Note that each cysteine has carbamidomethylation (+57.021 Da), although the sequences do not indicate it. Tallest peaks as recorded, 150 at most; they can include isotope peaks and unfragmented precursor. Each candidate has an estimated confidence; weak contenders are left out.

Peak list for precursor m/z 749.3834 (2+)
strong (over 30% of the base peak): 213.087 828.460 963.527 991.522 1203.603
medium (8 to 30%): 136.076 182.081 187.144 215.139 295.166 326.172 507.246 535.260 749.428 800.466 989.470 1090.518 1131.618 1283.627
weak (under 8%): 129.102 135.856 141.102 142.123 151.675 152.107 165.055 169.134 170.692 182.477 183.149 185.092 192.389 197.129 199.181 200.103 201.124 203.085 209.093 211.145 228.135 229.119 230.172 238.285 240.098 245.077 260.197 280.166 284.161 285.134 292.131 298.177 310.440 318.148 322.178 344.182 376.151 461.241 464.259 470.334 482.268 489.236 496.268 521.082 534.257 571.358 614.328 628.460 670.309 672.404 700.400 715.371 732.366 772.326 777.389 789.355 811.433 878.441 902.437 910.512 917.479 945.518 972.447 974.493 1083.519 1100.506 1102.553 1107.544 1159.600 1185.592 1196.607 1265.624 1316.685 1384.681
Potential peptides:
1. LTSIREQYPDLY, probability 99%
PTMs: none; Molecular formula: C68H104N16O22; Precursor mass error: +0.8 ppm; Cleavages seen: 10 of 11; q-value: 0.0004; From protein: DSBA-like thioredoxin domain-containing protein (CELE_T07E3.3, Q22312); Residues: 129-140; Organism: Caenorhabditis elegans; Measured neutral mass: 1496.752 Da; Order not fixed by the main ion series: P9-D10
Matched peaks:
136.076 → Imm-Y
182.081 → y1
185.092 → internal PD-CO
187.144 → a2
197.129 → b2-H2O
201.124 → internal SI
213.087 → internal PD
215.139 → b2
229.119 → internal DL
284.161 → b3-H2O
292.131 → internal QY
295.166 → y2
326.172 → internal PDL
376.151 → internal YPD
489.236 → y4-H2O
496.268 → b8²⁺
507.246 → y4
571.358 → b5
670.309 → y5
672.404 → a6
700.400 → b6
800.466 → a7
811.433 → b7-NH3
828.460 → b7
963.527 → a8
974.493 → b8-NH3
991.522 → b8
1083.519 → y8
1185.592 → b10-H2O
1196.607 → y9
1203.603 → b10
1265.624 → y10-H2O
1283.627 → y10
1316.685 → b11
1384.681 → y11

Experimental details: Source species: Caenorhabditis elegans. Recorded for this sample: strain: syp-4::ha(ie29); gfp::cosa-1(meIs8); genotype: HA-tagged SYP-4, GFP-tagged COSA-1; material: meiotic nuclei from germline; time: young adult (48 hours after L1); medium: peptone-enriched nematode growth medium with E. coli OP50; treatment: bait: anti-HA antibody (SYP-4::HA); extract: anti-HA immunoprecipitation, in-gel digestion. The enzyme used for digestion was chymotrypsin.